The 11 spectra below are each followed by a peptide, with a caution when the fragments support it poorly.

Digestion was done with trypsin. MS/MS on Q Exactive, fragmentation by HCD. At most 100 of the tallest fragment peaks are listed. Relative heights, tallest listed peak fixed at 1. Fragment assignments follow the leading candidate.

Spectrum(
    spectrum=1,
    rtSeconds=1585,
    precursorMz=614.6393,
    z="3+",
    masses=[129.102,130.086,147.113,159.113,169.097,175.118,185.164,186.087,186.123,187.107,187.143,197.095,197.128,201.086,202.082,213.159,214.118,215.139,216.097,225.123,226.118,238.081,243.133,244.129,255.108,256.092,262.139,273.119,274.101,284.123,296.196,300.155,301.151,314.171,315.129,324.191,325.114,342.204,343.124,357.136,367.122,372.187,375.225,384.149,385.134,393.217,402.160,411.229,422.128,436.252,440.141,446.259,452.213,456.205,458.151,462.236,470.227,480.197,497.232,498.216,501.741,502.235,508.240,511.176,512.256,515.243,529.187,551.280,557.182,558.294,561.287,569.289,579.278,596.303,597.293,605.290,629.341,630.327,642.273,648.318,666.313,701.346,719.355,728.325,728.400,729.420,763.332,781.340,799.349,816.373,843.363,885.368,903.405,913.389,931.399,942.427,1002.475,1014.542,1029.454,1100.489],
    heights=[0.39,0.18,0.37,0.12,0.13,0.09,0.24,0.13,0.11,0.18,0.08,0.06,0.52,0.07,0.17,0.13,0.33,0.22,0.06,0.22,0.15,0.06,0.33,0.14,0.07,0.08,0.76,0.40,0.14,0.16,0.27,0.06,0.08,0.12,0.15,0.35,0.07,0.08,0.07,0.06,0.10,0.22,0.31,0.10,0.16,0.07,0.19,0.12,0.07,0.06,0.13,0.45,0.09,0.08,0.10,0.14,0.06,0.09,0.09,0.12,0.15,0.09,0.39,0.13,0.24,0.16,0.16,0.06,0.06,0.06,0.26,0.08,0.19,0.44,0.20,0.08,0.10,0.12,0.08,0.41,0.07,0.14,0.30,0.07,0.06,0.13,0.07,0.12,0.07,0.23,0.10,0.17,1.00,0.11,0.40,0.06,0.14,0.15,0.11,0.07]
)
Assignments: 175.118 = y1 | 186.123 = a2 | 197.095 = b2-NH3 | 214.118 = b2 | 512.256 = y4 | 728.325 = y6 | 843.363 = y7 | 942.427 = y8 | 1029.454 = y9 | 1100.489 = y10
Candidate: VNVTINTASVDTN(deam)HAER
Estimated confidence: moderate

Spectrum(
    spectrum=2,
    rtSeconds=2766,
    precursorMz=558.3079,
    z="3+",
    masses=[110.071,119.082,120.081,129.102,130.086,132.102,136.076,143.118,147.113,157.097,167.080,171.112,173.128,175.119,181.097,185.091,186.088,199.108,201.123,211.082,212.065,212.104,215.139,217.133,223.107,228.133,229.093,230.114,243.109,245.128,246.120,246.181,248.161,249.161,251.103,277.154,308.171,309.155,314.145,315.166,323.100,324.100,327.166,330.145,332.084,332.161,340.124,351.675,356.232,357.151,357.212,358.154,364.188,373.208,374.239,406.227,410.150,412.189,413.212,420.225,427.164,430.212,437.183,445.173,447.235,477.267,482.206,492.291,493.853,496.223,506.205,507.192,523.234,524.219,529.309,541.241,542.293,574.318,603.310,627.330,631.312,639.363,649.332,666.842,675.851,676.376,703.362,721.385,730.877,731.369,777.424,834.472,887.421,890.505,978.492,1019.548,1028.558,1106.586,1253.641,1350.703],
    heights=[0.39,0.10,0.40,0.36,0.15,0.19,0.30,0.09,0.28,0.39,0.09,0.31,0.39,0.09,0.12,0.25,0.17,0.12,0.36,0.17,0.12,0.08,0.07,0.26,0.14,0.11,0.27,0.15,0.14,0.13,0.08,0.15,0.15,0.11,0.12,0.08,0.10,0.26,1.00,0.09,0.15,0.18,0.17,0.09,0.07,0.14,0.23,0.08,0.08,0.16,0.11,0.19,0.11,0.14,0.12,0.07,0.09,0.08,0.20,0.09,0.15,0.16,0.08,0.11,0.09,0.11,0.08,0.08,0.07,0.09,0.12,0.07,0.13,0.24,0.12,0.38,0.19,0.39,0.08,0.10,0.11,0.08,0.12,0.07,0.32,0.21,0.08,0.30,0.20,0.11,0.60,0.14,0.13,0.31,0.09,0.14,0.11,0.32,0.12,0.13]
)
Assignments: 110.071 = imm H | 120.081 = imm F | 129.102 = y1-H2O | 130.086 = y1-NH3 | 136.076 = imm Y | 147.113 = y1 | 157.097 = a2 | 167.080 = b2-H2O | 185.091 = b2 | 248.161 = y2 | 308.171 = int LGH | 309.155 = int PTQ-H2O | 327.166 = int PTQ | 330.145 = b3-H2O | 364.188 = int SYI | 420.225 = b8^2+ | 477.267 = y4 | 574.318 = y5 | 721.385 = y6 | 834.472 = y7 | 1028.558 = y9
Candidate: PSYIALGHIFPTQTK
Estimated confidence: very strong

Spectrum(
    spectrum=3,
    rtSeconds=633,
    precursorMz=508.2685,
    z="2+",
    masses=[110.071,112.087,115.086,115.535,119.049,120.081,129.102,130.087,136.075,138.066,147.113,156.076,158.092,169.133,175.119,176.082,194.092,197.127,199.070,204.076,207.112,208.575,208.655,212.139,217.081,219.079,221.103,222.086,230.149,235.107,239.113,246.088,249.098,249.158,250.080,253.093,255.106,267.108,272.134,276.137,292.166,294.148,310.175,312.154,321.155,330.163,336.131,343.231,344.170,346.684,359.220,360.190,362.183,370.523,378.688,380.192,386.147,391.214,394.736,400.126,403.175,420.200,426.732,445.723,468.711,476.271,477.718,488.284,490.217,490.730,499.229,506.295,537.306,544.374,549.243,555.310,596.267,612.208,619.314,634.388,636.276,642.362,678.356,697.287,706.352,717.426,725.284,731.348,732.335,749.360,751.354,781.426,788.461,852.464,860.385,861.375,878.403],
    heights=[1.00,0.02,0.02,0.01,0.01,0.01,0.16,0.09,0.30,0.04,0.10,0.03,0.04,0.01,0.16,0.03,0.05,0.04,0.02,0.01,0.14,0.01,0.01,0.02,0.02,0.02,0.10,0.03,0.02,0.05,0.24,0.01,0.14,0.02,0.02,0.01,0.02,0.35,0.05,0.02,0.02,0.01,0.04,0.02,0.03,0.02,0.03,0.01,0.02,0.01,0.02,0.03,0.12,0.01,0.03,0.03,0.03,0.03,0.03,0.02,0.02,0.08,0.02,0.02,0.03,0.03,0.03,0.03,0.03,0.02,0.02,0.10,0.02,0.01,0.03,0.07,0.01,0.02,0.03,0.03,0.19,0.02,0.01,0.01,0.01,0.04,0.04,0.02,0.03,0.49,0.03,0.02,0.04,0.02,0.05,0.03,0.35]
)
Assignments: 129.102 = y1-H2O | 130.087 = y1-NH3 | 136.075 = imm Y | 147.113 = y1 | 207.112 = a2 | 235.107 = b2 | 292.166 = y2-H2O | 310.175 = y2 | 359.220 = y6-CH4SO^2+ | 391.214 = y6^2+ | 394.736 = y7-CH4SO^2+ | 426.732 = y7^2+ | 488.284 = y4-H2O | 506.295 = y4 | 634.388 = y5 | 642.362 = b6-CH4SO | 706.352 = b6 | 717.426 = y6-CH4SO | 781.426 = y6 | 788.461 = y7-CH4SO | 852.464 = y7
Candidate: YAM(ox)KPVYK
Estimated confidence: strong

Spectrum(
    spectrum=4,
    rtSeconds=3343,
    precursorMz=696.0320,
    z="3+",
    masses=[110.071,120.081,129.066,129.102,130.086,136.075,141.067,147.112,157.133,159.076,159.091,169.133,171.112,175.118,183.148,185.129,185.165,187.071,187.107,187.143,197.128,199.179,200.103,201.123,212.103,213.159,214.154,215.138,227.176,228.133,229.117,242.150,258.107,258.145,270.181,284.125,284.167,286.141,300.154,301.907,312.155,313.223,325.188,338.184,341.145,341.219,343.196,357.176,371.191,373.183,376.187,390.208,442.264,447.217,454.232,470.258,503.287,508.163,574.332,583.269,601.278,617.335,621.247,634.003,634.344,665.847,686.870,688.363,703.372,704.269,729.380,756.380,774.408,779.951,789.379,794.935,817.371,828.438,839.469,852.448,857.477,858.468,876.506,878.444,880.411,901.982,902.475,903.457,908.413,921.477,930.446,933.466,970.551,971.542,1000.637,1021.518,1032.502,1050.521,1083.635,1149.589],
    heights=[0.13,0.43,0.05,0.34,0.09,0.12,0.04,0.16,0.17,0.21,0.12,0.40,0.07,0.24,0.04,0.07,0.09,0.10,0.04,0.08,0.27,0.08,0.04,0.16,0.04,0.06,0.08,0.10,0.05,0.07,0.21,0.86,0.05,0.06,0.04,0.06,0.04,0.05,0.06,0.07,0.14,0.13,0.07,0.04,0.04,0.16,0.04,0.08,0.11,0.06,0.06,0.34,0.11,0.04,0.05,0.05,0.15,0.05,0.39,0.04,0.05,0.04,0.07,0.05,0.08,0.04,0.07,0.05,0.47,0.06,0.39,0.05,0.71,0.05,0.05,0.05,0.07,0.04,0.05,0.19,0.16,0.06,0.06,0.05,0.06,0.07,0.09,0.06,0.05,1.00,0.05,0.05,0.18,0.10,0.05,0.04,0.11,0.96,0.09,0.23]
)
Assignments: 129.102 = y1-H2O | 130.086 = y1-NH3 | 147.112 = y1 | 159.076 = a2 | 159.091 = imm W | 187.071 = b2 | 258.145 = y2-H2O | 284.125 = b3 | 503.287 = y4 | 729.380 = y6 | 794.935 = y13^2+ | 839.469 = y7-H2O | 852.448 = y14^2+ | 857.477 = y7 | 901.982 = y15^2+ | 902.475 = y15^2+ isotope | 970.551 = y8 | 1083.635 = y9
Candidate: DAPVDSW(kyn)DLILKPENLEK
Estimated confidence: strong

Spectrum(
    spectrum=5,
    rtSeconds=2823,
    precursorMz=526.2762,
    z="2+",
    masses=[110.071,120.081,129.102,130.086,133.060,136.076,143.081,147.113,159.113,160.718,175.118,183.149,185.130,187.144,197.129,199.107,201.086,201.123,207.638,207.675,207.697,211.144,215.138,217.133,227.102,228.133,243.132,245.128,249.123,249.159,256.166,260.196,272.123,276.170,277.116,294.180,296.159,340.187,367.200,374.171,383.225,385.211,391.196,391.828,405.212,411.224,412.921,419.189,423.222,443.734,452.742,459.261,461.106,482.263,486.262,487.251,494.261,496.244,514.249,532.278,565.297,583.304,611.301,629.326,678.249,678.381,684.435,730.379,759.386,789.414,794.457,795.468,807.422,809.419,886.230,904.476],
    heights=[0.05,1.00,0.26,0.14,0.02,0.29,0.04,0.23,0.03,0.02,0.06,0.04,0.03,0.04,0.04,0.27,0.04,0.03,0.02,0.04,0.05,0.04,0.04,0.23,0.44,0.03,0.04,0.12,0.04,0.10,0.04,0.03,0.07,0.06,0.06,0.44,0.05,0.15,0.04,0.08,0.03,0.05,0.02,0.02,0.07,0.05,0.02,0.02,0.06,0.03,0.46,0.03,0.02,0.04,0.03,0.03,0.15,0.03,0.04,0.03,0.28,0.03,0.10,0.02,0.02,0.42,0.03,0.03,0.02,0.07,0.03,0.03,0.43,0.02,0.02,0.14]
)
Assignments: 120.081 = imm F | 129.102 = y1-H2O | 130.086 = y1-NH3 | 143.081 = int AA | 147.113 = y1 | 185.130 = int LA | 199.107 = int PE-CO | 201.086 = int AE | 215.138 = int EL-CO | 217.133 = a2 | 227.102 = int PE | 243.132 = int EL | 245.128 = b2 | 249.123 = int EF-CO | 256.166 = int LAA | 272.123 = int AAE | 276.170 = y2-H2O | 277.116 = int EF | 294.180 = y2 | 340.187 = int PEL | 374.171 = b3 | 405.212 = y3-H2O | 411.224 = int PELA | 419.189 = int AAEF | 423.222 = y3 | 443.734 = y8-H2O^2+ | 452.742 = y8^2+ | 459.261 = a4 | 482.263 = int PELAA | 487.251 = b4 | 494.261 = y4 | 565.297 = y5 | 611.301 = int PELAAE | 629.326 = b6 | 678.381 = y6 | 789.414 = y7-H2O | 807.422 = y7 | 904.476 = y8
Candidate: FPELAAEFK
Estimated confidence: very strong

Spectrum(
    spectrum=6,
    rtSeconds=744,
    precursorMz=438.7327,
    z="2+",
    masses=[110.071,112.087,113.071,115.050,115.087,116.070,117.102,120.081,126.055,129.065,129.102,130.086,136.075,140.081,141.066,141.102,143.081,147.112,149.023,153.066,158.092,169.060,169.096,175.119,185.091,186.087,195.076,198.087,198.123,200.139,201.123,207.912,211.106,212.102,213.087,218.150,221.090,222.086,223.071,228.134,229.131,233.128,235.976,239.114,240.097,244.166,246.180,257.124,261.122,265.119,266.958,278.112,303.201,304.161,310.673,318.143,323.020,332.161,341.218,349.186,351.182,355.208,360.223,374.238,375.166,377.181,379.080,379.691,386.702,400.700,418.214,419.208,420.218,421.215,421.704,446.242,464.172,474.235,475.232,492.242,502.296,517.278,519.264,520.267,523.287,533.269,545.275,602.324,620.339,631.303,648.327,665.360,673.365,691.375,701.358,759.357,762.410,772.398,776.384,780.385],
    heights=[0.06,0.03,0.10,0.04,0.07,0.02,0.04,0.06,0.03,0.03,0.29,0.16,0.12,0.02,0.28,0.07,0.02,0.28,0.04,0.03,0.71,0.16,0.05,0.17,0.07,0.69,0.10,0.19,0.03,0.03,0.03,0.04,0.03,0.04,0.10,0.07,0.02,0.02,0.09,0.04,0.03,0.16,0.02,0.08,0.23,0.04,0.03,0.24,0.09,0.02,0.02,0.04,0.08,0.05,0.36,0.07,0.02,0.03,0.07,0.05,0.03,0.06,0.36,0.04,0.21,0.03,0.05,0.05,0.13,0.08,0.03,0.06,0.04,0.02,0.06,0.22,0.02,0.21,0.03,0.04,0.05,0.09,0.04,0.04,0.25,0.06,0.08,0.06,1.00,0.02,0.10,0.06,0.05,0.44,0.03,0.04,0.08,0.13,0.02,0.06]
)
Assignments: 115.050 = int GG | 115.087 = int AA-CO | 129.102 = y1-H2O | 130.086 = y1-NH3 | 136.075 = imm Y | 141.102 = int AP-CO | 143.081 = int AA | 147.112 = y1 | 158.092 = a2 | 169.060 = b2-NH3 | 169.096 = int AP | 186.087 = b2 | 221.090 = int YG | 229.131 = a3 | 233.128 = int PY-CO | 239.114 = b3-H2O | 240.097 = b3-NH3 | 246.180 = y2 | 257.124 = b3 | 261.122 = int PY | 278.112 = int YGG | 303.201 = y3 | 310.673 = y6^2+ | 318.143 = int PYG | 332.161 = int APY | 360.223 = y4 | 375.166 = int PYGG | 377.181 = int YGGV | 474.235 = int PYGGV | 523.287 = y5 | 620.339 = y6 | 691.375 = y7 | 762.410 = y8
Candidate: NAAPYGGVK
Estimated confidence: very strong

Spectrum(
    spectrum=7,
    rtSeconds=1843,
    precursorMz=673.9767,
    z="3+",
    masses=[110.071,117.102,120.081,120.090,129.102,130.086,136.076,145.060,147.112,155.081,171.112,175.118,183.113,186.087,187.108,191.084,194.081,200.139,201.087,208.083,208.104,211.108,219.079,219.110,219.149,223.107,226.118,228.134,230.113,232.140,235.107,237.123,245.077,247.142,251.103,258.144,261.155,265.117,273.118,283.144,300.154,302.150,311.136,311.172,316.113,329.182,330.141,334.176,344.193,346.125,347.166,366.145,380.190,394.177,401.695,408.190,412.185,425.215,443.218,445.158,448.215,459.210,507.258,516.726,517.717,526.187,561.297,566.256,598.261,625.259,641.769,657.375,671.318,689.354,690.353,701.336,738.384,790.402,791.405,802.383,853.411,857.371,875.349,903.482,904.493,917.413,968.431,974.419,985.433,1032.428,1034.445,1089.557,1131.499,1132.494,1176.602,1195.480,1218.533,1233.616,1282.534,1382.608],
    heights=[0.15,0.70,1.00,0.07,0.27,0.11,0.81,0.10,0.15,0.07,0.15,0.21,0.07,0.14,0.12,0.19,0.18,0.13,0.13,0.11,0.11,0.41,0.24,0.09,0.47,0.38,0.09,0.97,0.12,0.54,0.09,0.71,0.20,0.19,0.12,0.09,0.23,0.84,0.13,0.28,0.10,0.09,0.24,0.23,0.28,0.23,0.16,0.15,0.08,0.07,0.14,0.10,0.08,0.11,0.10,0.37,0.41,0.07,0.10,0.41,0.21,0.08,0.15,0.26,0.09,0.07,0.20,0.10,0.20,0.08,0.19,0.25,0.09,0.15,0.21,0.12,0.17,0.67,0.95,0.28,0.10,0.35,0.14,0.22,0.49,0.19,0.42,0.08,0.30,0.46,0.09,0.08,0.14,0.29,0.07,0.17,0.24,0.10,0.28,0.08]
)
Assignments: 110.071 = imm H | 120.081 = imm F | 129.102 = y1-H2O | 130.086 = y1-NH3 | 136.076 = imm Y | 147.112 = y1 | 200.139 = a2 | 211.108 = b2-NH3 | 228.134 = b2 | 261.155 = y2 | 311.172 = b3-H2O | 329.182 = b3 | 334.176 = int FVS | 344.193 = y3-CH4SO | 394.177 = int TYF-H2O | 401.695 = y7^2+ | 408.190 = y3 | 412.185 = int TYF | 459.210 = y8^2+ | 507.258 = y4 | 516.726 = y9^2+ | 566.256 = y10-CH4SO^2+ | 598.261 = y10^2+ | 641.769 = y11^2+ | 701.336 = y6 | 738.384 = b6 | 802.383 = y7 | 853.411 = y8-CH4SO | 917.413 = y8 | 1032.428 = y9 | 1131.499 = y10-CH4SO | 1218.533 = b10 | 1282.534 = y11
Candidate: VQTYFVSYS(fo)DTGHVM(ox)NK
Estimated confidence: strong

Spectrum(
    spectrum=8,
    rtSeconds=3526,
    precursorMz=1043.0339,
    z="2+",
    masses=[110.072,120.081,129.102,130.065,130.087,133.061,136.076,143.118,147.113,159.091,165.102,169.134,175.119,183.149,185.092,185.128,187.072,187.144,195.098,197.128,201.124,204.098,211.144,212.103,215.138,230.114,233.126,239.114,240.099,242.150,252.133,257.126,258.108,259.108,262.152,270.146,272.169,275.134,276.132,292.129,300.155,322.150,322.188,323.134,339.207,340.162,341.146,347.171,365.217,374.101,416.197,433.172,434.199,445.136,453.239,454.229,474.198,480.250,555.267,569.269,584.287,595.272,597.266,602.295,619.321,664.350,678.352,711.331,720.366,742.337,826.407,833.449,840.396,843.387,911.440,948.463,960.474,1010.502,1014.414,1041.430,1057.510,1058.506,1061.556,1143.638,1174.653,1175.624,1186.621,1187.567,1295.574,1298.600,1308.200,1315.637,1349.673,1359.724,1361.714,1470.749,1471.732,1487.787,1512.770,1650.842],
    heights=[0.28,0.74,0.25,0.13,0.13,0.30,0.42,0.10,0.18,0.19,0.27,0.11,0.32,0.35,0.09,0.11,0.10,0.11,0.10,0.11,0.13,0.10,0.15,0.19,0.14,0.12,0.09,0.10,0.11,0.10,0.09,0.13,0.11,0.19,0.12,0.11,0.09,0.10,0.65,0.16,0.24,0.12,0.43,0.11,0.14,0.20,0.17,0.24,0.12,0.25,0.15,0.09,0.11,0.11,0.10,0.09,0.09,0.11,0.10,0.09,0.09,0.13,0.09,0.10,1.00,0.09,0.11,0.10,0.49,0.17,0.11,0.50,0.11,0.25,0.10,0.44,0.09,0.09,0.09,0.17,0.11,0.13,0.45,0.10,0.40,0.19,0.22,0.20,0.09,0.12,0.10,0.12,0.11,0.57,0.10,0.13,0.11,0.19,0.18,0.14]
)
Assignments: 120.081 = imm F | 136.076 = imm Y | 175.119 = y1 | 187.144 = int LT-CO | 197.128 = int LT-H2O | 215.138 = int LT | 242.150 = int QL | 252.133 = int TPA-H2O | 259.108 = b2-NH3 | 270.146 = int TPA | 276.132 = b2 | 292.129 = int YQ | 322.188 = y2 | 347.171 = b3 | 416.197 = b4-H2O | 434.199 = b4 | 569.269 = a5 | 597.266 = b5 | 602.295 = y5-NH3 | 619.321 = y5 | 720.366 = y6 | 833.449 = y7 | 948.463 = y8 | 960.474 = y17-NH3^2+ | 1061.556 = y9 | 1174.653 = y10 | 1359.724 = y12 | 1470.749 = y13-NH3 | 1487.787 = y13 | 1650.842 = y14
Candidate: FQASYQGQLLDLTPAEFR via the M+1 peak
Estimated confidence: very strong

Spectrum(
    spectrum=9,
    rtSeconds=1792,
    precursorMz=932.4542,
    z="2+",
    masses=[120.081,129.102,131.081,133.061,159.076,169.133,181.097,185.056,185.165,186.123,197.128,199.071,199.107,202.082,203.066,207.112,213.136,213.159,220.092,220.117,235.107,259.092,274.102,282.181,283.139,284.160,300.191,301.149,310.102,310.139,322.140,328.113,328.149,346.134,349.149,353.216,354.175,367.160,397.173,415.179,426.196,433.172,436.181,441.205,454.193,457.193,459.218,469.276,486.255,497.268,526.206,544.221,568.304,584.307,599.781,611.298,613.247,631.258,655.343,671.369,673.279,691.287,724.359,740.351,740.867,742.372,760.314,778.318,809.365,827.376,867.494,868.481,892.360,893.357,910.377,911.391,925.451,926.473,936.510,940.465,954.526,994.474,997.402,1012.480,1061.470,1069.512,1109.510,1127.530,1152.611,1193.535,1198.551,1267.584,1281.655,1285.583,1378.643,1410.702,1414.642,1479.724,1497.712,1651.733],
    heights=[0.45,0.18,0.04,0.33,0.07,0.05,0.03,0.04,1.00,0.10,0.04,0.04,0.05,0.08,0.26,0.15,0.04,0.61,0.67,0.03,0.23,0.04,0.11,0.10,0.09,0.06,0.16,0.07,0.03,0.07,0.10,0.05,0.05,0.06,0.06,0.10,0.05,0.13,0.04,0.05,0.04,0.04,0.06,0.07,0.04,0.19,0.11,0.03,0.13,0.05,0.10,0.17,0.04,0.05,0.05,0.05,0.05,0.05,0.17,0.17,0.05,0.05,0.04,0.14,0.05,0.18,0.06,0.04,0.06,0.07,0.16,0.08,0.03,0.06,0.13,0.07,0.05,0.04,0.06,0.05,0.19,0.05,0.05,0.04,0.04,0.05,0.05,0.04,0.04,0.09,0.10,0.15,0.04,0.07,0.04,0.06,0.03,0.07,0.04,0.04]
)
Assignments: 120.081 = imm F | 131.081 = int SA-CO | 133.061 = y1 | 159.076 = int SA | 169.133 = int PV-CO | 181.097 = int PT-H2O | 185.165 = a2 | 186.123 = int GK | 197.128 = int PV | 199.107 = int PT | 202.082 = y2-H2O | 203.066 = y2-NH3 | 207.112 = int SF-CO | 213.159 = b2 | 220.092 = y2 | 235.107 = int SF | 259.092 = int EE | 274.102 = int SAD | 282.181 = b3-H2O | 284.160 = int PVS | 300.191 = b3 | 301.149 = int DGK | 310.139 = int PTE-H2O | 322.140 = int SFS | 328.149 = int PTE | 349.149 = y3-H2O | 353.216 = b4-H2O | 367.160 = y3 | 415.179 = int SPTE | 436.181 = y4-H2O | 454.193 = y4 | 457.193 = int PTEE | 486.255 = b5 | 544.221 = int PTEES | 568.304 = b12-NH3^2+ | 611.298 = int PVSPTE | 671.369 = b7 | 691.287 = int PTEESF | 740.867 = b15-NH3^2+ | 867.494 = b9 | 892.360 = y8-H2O | 893.357 = y8-NH3 | 910.377 = y8 | 936.510 = b10-H2O | 954.526 = b10 | 997.402 = y9 | 1152.611 = b12 | 1193.535 = y11 | 1281.655 = b13 | 1378.643 = y13 | 1410.702 = b14 | 1479.724 = b15-H2O | 1651.733 = y16
Candidate: LVSADGKPVSPTEESFSN
Estimated confidence: very strong

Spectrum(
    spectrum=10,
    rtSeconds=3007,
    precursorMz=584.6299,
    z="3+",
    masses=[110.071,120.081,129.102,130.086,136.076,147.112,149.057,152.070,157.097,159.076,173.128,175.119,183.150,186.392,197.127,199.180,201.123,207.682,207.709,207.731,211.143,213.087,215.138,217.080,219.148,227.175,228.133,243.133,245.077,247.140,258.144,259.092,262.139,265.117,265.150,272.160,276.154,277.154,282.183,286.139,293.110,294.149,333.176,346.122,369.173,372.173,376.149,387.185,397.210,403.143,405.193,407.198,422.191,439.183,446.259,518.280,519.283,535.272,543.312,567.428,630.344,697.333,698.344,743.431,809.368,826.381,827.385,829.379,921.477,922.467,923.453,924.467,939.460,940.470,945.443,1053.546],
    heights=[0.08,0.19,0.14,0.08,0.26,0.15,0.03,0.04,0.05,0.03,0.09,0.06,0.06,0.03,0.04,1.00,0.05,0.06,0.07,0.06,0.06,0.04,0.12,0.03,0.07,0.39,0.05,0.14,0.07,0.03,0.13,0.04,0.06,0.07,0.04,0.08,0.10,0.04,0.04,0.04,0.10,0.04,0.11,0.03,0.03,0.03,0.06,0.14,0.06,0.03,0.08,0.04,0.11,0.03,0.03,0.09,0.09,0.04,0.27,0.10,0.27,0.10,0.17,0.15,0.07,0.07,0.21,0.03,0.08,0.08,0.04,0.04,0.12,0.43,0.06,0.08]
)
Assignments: 129.102 = y1-H2O | 130.086 = y1-NH3 | 136.076 = imm Y | 147.112 = y1 | 258.144 = int TVG | 262.139 = y2 | 265.117 = a2 | 272.160 = y5^2+ | 282.183 = int PLA | 293.110 = b2 | 333.176 = y3 | 346.122 = int TDE | 376.149 = b3-H2O | 387.185 = int ETVG | 397.210 = int PLAD | 403.143 = int GTDE | 446.259 = y4 | 543.312 = y5 | 630.344 = y6 | 743.431 = y7
Candidate: YETVGTDELLSPLADK via the M+1 peak
Estimated confidence: very strong

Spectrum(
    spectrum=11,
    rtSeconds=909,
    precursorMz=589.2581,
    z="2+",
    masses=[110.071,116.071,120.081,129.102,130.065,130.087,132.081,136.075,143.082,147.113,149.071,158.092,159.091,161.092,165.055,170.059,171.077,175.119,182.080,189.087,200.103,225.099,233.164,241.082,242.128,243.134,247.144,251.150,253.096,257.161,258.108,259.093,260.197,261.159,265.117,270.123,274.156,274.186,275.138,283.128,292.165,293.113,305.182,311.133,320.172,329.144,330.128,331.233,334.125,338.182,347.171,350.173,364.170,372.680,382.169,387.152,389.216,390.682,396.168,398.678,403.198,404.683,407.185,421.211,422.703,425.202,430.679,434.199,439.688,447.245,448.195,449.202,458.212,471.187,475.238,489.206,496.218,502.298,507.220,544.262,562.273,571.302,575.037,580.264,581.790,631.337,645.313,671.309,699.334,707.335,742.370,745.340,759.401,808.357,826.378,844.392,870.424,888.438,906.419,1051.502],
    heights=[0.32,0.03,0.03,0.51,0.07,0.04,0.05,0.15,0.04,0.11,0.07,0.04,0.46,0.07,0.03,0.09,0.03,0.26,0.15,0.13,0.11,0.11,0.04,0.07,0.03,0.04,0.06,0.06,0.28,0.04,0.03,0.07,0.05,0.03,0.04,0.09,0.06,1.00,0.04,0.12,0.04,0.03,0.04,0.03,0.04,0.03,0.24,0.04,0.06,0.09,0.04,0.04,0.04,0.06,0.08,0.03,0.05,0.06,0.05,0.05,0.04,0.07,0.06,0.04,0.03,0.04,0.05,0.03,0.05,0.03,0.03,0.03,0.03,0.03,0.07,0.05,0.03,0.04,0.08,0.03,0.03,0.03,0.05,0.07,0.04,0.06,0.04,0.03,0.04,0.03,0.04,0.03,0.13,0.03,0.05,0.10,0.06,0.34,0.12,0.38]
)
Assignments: 110.071 = imm H | 136.075 = imm Y | 159.091 = imm W | 182.080 = y1 | 265.117 = y2-H2O | 270.123 = b2-CH4SO | 283.128 = y2 | 320.172 = int HSL-H2O | 334.125 = b2 | 338.182 = int HSL | 404.683 = b6^2+ | 407.185 = b3-CH4SO | 422.703 = y7^2+ | 448.195 = b7^2+ | 471.187 = b3 | 475.238 = int HSLH | 489.206 = y4-H2O | 496.218 = y8^2+ | 507.220 = y4 | 580.264 = parent-H2O^2+ | 671.309 = b5 | 707.335 = y6 | 808.357 = b6 | 826.378 = y7-H2O | 844.392 = y7
Candidate: WM(ox)HSLHSTY
Estimated confidence: moderate